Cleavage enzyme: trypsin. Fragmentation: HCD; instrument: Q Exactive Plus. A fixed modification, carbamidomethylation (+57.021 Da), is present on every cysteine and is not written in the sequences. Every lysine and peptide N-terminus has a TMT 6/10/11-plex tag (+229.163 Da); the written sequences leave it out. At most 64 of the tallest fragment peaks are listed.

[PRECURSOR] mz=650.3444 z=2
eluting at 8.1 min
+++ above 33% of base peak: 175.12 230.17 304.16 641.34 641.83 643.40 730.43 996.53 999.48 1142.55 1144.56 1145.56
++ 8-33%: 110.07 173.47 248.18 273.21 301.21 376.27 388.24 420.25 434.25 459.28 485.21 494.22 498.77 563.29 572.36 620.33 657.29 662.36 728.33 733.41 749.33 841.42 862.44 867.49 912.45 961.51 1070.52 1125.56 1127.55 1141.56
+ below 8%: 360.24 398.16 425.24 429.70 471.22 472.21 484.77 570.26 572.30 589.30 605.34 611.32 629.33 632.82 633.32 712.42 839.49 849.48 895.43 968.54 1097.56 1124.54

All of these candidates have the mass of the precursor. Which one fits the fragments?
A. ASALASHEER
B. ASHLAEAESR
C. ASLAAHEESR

(A)
How many b and y ions does each candidate match? 19 for A, 7 for B and 11 for C.

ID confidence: 0.99
What each peak is: imm. H 110.07 | y1 175.12 | tag ion 230.17 | a1 273.21 | b1 301.21 | y2 304.16 | a2 360.24 | b2 388.24 | b7-H2O²⁺ 425.24 | b7²⁺ 434.25 | b3 459.28 | b8²⁺ 498.77 | b9²⁺ 563.29 | y4 570.26 | b4 572.36 | precursor-H2O²⁺ 641.34 | precursor-NH3²⁺ 641.83 | b5 643.40 | y5 657.29 | b6-H2O 712.42 | y6 728.33 | b6 730.43 | a7 839.49 | y7 841.42 | b7-H2O 849.48 | b7 867.49 | y8-NH3 895.43 | y8 912.45 | a8 968.54 | b8 996.53 | y9 999.48